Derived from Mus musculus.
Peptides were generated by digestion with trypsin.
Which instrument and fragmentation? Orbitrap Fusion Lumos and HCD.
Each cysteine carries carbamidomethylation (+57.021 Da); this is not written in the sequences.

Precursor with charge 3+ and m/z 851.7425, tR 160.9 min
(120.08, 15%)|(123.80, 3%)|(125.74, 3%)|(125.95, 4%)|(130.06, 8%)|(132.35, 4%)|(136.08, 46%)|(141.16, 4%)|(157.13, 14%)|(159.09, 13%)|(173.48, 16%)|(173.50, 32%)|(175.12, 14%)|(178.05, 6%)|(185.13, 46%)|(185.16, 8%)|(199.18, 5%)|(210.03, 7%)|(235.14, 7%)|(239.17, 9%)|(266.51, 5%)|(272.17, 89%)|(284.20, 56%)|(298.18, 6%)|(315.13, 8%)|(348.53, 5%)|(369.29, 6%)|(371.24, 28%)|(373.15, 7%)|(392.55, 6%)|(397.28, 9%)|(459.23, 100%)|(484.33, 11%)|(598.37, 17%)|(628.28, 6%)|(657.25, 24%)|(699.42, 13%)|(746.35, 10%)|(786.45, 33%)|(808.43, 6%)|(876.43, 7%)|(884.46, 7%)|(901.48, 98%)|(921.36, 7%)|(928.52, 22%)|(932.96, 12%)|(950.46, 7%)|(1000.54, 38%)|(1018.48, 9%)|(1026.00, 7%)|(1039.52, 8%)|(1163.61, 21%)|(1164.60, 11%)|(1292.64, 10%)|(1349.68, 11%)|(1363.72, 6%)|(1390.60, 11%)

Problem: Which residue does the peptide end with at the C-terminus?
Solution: It is arginine (R).

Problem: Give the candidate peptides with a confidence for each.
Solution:
  ALVIGGEACM(ox)WGEYVDSTNLVPR 99%

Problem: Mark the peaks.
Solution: 175.12 y1+, 272.17 y2+, 371.24 y3+, 484.33 y4+, 598.37 y5+, 699.42 y6+, 786.45 y7+, 901.48 y8+, 1000.54 y9+, 1163.61 y10+, 1292.64 y11+, 1349.68 y12+, 185.13 b2+, 284.20 b3+, 397.28 b4+, 1018.48 b10+, 1390.60 b13+, 884.46 y8-NH3+, 157.13 a2+, 369.29 a4+, 315.13 GGEA internal, 136.08 immonium Y, 159.09 immonium W

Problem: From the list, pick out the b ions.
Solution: b2, b3, b4, b10 and b13.

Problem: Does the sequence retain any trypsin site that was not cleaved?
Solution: Missed sites: 0.

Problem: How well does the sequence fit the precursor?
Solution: The calculated m/z is 851.7419, so the error is +0.7 ppm.

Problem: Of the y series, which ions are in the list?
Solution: y1, y2, y3, y4, y5, y6, y7, y8, y9, y10, y11 and y12.